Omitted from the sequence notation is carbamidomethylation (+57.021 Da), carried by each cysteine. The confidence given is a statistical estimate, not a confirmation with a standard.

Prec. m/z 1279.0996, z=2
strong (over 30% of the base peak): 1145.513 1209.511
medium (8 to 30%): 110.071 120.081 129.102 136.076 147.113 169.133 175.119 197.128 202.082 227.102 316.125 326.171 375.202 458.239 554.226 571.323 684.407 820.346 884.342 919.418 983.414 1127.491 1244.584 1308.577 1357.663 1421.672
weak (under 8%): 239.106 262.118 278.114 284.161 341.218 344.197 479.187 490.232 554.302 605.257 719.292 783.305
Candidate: SNNYSPVFNLLVPEVTNDM[Oxidation]EMK 50%; or SNNYSPVFNLLVPEVTNDMEM[Oxidation]K 50%
Localization is not certain.
Neutral mass: 2556.185 Da
Marked peaks (best match): 147.113: y1+ +K | 554.226: y4+ +M[Oxidation]EM | 783.305: y6+ +ND | 884.342: y7+ +T | 983.414: y8+ +V | 1209.511: y10+ +PE | 1308.577: y11+ +V | 1421.672: y12+ +L | 202.082: b2+ +SN | 316.125: b3+ +N | 479.187: b4+ +Y | 129.102: y1-H2O+ | 490.232: y4-CH4SO+ | 605.257: y5-CH4SO+ | 820.346: y7-CH4SO+ | 919.418: y8-CH4SO+ | 1145.513: y10-CH4SO+ | 1244.584: y11-CH4SO+ | 1357.663: y12-CH4SO+ | 284.161: int SPV | 326.171: int VPE | 341.218: int NLL | 344.197: int PVF | 375.202: int FNL | 458.239: int PVFN | 571.323: int PVFNL | 684.407: int PVFNLL | 120.081: imm(F) | 136.076: imm(Y)

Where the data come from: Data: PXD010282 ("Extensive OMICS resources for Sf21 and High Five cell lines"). The study covers Spodoptera frugiperda and Trichoplusia ni. Experimental condition: strain: Sf21; material: cells; extract: tryptic peptides, high pH reversed-phase prefractionated; method: MaxQuant Andromeda peak list, HCD FTMS. Proteins were cut into peptides with trypsin. Fragments with a clear isotope pattern were recalculated as singly charged ions.